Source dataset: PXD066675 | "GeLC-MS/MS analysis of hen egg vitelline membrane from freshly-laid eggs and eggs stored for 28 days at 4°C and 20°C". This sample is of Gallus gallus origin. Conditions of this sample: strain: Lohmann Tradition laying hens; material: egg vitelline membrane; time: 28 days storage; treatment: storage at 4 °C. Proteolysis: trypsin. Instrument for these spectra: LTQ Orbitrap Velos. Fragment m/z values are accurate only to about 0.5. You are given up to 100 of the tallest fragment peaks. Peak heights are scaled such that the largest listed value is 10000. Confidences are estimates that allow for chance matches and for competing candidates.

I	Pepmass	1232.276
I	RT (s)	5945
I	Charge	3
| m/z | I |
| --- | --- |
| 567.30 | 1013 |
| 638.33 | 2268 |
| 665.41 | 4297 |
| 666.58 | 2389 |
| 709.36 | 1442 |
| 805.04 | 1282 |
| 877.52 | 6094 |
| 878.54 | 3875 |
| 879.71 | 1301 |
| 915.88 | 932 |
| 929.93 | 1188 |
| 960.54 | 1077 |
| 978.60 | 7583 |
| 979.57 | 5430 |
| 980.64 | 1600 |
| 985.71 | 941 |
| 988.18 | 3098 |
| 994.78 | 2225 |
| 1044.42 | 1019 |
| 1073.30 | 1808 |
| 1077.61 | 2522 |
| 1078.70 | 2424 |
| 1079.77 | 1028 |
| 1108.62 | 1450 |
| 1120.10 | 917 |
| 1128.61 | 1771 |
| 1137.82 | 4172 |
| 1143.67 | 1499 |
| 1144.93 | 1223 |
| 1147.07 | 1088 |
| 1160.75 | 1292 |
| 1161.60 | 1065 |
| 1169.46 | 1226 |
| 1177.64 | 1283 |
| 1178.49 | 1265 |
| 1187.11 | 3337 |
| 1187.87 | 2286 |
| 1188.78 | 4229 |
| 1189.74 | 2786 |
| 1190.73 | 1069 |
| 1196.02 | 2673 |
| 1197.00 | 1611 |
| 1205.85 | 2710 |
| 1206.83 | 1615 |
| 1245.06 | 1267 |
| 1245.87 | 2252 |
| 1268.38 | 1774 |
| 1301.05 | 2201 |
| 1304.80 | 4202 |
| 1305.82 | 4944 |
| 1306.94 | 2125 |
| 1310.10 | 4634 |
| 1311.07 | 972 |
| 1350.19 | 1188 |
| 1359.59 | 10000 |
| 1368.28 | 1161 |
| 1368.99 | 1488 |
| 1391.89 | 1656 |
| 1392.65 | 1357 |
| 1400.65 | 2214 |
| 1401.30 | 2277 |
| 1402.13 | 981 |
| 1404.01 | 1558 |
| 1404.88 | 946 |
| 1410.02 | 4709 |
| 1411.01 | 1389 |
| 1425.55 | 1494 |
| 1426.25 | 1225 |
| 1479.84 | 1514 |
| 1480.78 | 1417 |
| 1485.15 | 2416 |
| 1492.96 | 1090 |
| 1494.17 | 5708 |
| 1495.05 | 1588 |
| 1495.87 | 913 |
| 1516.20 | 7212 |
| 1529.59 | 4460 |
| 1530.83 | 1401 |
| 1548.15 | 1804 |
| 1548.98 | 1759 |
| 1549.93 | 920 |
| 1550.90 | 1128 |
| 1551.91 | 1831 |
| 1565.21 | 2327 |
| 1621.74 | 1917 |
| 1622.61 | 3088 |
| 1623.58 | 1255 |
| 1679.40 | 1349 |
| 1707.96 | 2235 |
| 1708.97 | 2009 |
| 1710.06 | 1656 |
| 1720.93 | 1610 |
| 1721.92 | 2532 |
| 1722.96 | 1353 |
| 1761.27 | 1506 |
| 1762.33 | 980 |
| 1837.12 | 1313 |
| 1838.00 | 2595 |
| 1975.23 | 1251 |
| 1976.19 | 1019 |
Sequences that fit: no peptide assigned
Precursor neutral mass: 3693.806 Da